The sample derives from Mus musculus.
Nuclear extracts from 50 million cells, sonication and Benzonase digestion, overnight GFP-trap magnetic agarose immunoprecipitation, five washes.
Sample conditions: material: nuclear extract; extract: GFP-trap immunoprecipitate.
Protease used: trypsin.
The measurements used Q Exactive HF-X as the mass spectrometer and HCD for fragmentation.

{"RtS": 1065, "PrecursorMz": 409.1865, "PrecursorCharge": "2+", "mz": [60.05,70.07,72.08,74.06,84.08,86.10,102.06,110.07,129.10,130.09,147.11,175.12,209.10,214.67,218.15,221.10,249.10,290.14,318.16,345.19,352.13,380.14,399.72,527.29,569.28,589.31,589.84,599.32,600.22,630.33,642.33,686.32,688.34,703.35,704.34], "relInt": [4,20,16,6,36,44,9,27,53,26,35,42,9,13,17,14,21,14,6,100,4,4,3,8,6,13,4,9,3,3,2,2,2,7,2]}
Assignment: (-17.03)-QHMGYAK
Confidence: 0.98
Not ruled out: none found
Theoretical neutral mass: 816.3589 Da
From protein: Luc7-like protein 3 (Luc7l3, Q5SUF2)
Organism: Mus musculus
Measured neutral mass: 816.358 Da
Ion assignments: y1-H2O 129.10 | imm(K-NH3) 84.08 | y1 147.11 | imm(H) 110.07 | y1-NH3 130.09 | b2 249.10 | y2 218.15 | a2 221.10 | y5 569.28 | b3 380.14 | internal-MGY 352.13 | b5 600.22